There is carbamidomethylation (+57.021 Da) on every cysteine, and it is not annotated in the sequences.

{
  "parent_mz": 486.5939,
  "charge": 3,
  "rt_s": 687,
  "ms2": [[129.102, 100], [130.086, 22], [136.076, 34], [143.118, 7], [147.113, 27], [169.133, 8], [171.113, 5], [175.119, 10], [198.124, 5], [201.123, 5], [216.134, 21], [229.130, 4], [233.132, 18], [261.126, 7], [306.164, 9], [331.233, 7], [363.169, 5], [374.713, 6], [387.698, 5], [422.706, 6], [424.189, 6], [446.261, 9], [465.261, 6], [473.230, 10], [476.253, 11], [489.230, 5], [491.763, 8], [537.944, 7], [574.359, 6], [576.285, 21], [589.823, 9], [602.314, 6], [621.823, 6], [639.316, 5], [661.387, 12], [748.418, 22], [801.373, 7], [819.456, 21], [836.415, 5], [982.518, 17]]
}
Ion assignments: 147.113 y(1) | 331.233 y(3) | 446.261 y(4) | 574.359 y(5) | 661.387 y(6) | 748.418 y(7) | 374.713 y(7)^2 | 819.456 y(8) | 982.518 y(9) | 491.763 y(9)^2 | 621.823 y(11)^2 | 216.134 b(2) | 363.169 b(3) | 476.253 b(4) | 639.316 b(5) | 129.102 y(1)-H2O | 130.086 y(1)-NH3 | 589.823 y(11)-CH4SO^2 | 198.124 b(2)-H2O | 465.261 prec-CH4SO^3 | 233.132 int M[Oxidation]I-CO | 261.126 int M[Oxidation]I | 424.189 int M[Oxidation]IY | 136.076 immonium Y
Likeliest peptide: SKM[Oxidation]IYASSKDAIK (very high)
Molecular formula: C63H108N16O21S | Calculated monoisotopic mass: 1456.7596 Da | Explained intensity: 76% | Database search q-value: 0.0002 | Precursor neutral mass: 1456.760 Da

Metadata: The sample was sourced from Homo sapiens. Experimental condition: material: right atrium biopsy; clinical group: mitral valve regurgitation; fraction: 11. The digestion used trypsin. Instrument: Q Exactive, HCD.